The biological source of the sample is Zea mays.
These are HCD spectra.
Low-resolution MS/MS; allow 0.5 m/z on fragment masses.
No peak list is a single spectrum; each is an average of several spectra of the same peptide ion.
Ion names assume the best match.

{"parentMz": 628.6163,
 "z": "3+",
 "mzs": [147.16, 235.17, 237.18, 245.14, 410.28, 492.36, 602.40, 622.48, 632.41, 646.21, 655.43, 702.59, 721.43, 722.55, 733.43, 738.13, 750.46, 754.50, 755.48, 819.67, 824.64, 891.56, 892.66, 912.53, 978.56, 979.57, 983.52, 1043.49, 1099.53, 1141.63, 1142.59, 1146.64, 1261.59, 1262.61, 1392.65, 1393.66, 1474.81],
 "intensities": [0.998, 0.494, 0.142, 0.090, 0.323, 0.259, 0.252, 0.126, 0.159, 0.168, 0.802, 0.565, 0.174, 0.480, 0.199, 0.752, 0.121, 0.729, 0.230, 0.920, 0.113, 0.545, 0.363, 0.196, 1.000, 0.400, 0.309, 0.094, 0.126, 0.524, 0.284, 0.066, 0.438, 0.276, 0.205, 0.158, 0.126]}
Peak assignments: 147.16: y1 +K, 492.36: y4 +DMV, 655.43: y5 +Y, 754.50: y6 +V, 891.56: y7 +H, 978.56: y8 +S, 1141.63: y9 +Y, 702.59: y11²⁺ +DF, 1474.81: y12 +A, 738.13: y12²⁺, 819.67: y13²⁺ +Y, 410.28: b3 +VM[Oxidation]Y, 1392.65: b11, 755.48: y6 M+1, 892.66: y7 M+1, 979.57: y8 M+1, 1142.59: y9 M+1, 1393.66: b11 M+1
Peptide matches:
1. VM[Oxidation]YADFYSHVYDMVK - 0.99
Calculated mass: 1882.8270 Da; Residues the ladder does not order: V1-M2, D5-F6, D12-V14